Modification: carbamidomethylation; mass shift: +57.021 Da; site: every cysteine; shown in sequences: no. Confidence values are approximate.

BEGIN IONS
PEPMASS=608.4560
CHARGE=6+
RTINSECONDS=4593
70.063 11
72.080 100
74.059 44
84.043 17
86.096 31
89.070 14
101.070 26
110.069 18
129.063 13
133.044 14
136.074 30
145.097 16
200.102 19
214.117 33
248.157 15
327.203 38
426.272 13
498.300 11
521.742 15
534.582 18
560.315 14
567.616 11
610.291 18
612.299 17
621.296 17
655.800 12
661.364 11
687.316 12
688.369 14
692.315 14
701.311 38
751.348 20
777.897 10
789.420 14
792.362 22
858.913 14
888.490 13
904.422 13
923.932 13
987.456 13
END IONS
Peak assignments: 74.059 = y(1)(2+); 248.157 = y(2); 498.300 = y(4); 661.364 = y(5); 858.913 = y(13)(2+); 987.456 = y(15)(2+); 904.422 = b(8); 621.296 = b(11)(2+); 701.311 = b(12)(2+); 534.582 = b(14)(3+); 612.299 = b(11)-18(2+); 692.315 = b(12)-18(2+); 792.362 = b(14)-18(2+); 200.102 = internal AQ; 72.080 = immonium V; 84.043 = immonium E-18; 86.096 = immonium L/I; 101.070 = immonium Q; 110.069 = immonium H; 133.044 = immonium C(cam); 136.074 = immonium Y
Candidate: LRDEAGFDHLSCVTAQEYEDRYESIYHLTK [90%]
PTMs: only the fixed ones
Formula: C159H237N43O54S
Theoretical neutral mass: 3644.6842 Da
Share of listed intensity explained: 62%
From protein: NADH dehydrogenase, subunit CD (Ubiquinone) (nuoCD, I3R386)
Residues: 58-87
Protein's organism: Haloferax mediterranei
Neutral mass: 3644.692 Da

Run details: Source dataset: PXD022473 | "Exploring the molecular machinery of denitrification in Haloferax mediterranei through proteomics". Material from Haloferax mediterranei ATCC 33500 was analysed. Experimental condition: strain: R-4 (ATCC 33500); material: membrane fraction (detergent micelles); genotype: wild type; treatment: anaerobic with 50 mM nitrate (denitrifying); time: 6 days anaerobic incubation; medium: 20% salt water with 0.5% yeast extract; extract: Triton X-100 solubilised membrane proteins; method: reversed-phase peptide LC, positive ESI QTOF, Auto MS/MS. The protease used was trypsin. The technique used to fragment the peptides was CID.